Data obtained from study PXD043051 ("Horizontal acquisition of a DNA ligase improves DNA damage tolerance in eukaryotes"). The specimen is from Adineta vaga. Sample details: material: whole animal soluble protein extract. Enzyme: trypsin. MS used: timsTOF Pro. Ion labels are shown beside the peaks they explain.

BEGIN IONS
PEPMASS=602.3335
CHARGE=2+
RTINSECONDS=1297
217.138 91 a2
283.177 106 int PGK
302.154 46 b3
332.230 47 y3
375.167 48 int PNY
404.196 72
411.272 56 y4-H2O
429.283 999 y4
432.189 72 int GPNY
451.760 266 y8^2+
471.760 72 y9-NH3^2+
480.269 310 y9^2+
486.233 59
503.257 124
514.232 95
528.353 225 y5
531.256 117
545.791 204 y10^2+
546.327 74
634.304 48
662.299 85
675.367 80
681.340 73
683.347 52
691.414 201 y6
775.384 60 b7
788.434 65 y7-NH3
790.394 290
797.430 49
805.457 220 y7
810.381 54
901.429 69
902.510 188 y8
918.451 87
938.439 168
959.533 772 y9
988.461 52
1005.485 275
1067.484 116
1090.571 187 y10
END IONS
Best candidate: IMGPNYVPGKK
Confidence: firm, 99%
Other candidates: none
Elemental formula: C55H90N14O14S | Calculated monoisotopic mass: 1202.6482 Da | Share of listed intensity explained: 68% | Cleavages seen: 8 of 10 | Order taken from the database: G9-K11
Probable second peptide in the scan: HEQEFMEVR (2+, m/z 602.78): 681.340 -> y5, 810.381 -> y6, 938.439 -> y7, 1067.484 -> y8